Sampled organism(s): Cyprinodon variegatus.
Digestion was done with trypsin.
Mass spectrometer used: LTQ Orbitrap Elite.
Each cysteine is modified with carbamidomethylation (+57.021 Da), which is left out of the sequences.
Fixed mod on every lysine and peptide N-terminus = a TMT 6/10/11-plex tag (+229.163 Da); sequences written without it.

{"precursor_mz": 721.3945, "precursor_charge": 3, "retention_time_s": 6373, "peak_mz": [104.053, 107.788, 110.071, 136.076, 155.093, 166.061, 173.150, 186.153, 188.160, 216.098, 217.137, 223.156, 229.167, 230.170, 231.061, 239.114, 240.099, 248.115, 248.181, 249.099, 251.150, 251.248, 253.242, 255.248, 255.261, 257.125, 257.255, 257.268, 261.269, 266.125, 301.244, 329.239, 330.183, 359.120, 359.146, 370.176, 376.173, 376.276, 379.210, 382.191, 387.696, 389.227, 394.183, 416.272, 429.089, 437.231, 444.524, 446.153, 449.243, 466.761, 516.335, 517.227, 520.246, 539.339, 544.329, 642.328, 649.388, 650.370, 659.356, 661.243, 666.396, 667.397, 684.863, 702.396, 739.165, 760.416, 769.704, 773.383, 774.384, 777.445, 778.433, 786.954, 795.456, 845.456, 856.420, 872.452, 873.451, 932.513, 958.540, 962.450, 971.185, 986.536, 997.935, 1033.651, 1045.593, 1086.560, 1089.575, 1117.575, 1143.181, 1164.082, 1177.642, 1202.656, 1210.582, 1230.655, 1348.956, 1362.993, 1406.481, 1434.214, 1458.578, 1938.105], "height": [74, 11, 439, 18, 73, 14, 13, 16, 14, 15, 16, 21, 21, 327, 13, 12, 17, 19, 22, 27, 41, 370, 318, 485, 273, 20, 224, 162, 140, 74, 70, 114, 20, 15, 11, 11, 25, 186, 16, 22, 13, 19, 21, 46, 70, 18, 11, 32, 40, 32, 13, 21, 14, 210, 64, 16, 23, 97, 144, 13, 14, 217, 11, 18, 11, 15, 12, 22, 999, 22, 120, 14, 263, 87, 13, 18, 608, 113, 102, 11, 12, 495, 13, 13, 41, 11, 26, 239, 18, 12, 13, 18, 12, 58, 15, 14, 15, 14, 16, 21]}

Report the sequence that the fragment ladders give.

The precursor's neutral mass is 2161.162 Da, given m/z 721.3945 and charge 3+.

y-ion ladder, read starting at the C-terminus, from H2O plus a proton (19.018):
y1 376.276: +357.258 = K(+229.16)
y2 539.339: +163.063 = Y
y3 667.397: +128.058 = Q
y4 795.456: +128.059 = Q
y5 932.513: +137.057 = H
y6 1045.593: +113.080 = L/I
Whole peptide (MH+) minus the last y ion: 1116.58 = a gap (residues unknown)

b series, N-terminal residue first, counted from a proton (1.007):
b1 329.239: +328.232 = V with the terminal +229.16
b2 416.272: +87.033 = S
b3 544.329: +128.057 = Q
b4 659.356: +115.027 = D
b5 774.384: +115.028 = D
b6 873.451: +99.067 = V
b7 986.536: +113.085 = L/I
b8 1117.575: +131.039 = M
b9 1230.655: +113.080 = L/I

VSQDDVLMLHQQYK is the matched peptide, and its calculated mass is 2161.161 Da. The ladders do not distinguish L from I.

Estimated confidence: 0.99
Fragment matches:
  376.276 y1
  539.339 y2
  667.397 y3
  795.456 y4
  932.513 y5
  466.761 y5++
  1045.593 y6
  329.239 b1
  416.272 b2
  544.329 b3
  659.356 b4
  774.384 b5
  873.451 b6
  986.536 b7
  1117.575 b8
  1230.655 b9
  649.388 y3-H2O
  650.370 y3-NH3
  777.445 y4-H2O
  778.433 y4-NH3
  642.328 b4-NH3
  856.420 b6-NH3
  301.244 a1
  516.335 a3
  845.456 a6
  958.540 a7
  1089.575 a8
  216.098 SQ internal
  223.156 LH-CO internal
  231.061 DD internal
  251.150 LH internal
  257.125 QQ internal
  266.125 HQ internal
  359.120 QDD internal
  379.210 LHQ internal
  382.191 MLH internal
  394.183 HQQ internal
  446.153 SQDD internal
  104.053 immonium M
  110.071 immonium H
  136.076 immonium Y
  230.170 cleaved tag